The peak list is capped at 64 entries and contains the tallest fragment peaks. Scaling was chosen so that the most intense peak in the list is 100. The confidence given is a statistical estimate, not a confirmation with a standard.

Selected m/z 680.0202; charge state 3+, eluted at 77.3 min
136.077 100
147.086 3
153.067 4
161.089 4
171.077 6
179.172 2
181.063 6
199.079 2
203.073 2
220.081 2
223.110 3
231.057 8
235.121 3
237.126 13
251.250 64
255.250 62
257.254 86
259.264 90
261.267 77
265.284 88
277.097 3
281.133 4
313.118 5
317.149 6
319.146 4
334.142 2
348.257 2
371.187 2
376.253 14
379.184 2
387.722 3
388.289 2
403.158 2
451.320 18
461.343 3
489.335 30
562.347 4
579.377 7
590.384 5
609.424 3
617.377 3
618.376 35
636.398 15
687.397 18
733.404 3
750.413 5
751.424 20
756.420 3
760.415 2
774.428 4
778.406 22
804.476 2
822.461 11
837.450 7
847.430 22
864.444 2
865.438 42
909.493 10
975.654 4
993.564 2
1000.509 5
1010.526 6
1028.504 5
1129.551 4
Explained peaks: 451.32 = y1 +K(+304.21) | 579.38 = y2 +Q | 636.40 = y3 +G | 751.42 = y4 +D | 822.46 = y5 +A | 909.49 = y6 +S | 376.25 = b1 +(+304.21)-A | 489.34 = b2 +I | 618.38 = b3 +E | 778.41 = b4 +C(+57.02) | 865.44 = b5 +S | 1028.50 = b6 +Y | 1129.55 = b7 +T | 562.35 = y2-NH3 | 847.43 = b5-H2O | 348.26 = a1 | 461.34 = a2 | 590.38 = a3 | 750.41 = a4 | 1000.51 = a6 | 136.08 = immonium Y
Likeliest peptide: (+304.21)-AIEC(+57.02)SYTSADGQK(+304.21)
How sure: secure
Explained intensity: 38%
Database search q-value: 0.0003
Order taken from the database: none

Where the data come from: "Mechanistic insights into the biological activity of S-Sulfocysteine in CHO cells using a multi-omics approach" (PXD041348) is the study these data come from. Source organism: Cricetulus griseus. Sample details: run type: fraction series; strain: CHO-K1 GS; material: cells; extract: tryptic peptides, high pH reversed-phase fraction; fraction: fraction 2. Enzyme: trypsin. MS instrument: timsTOF Pro.